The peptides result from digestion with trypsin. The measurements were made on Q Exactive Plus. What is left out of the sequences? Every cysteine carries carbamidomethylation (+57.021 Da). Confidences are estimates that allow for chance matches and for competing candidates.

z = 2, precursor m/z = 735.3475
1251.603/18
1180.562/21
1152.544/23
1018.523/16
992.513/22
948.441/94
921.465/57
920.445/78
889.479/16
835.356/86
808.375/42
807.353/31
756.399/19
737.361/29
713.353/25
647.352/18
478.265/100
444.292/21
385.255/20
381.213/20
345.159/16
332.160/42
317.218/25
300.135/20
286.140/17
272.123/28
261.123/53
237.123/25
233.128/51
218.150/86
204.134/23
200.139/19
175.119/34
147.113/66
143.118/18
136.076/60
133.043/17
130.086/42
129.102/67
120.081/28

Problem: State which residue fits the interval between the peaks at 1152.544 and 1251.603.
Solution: They sit 99.059 apart, and that matches valine (V) (residue mass 99.068).

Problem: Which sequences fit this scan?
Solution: MSVCALAFTENAR
Probability: 99%

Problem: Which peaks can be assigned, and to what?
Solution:
m/z 120.081: imm(F)
m/z 133.043: imm(C(cam))
m/z 175.119: y(1)
m/z 300.135: b(3)-H2O
m/z 737.361: y(6)
m/z 921.465: y(8)
m/z 992.513: y(9)
m/z 1152.544: y(10)
m/z 1251.603: y(11)

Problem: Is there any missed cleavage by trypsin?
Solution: No.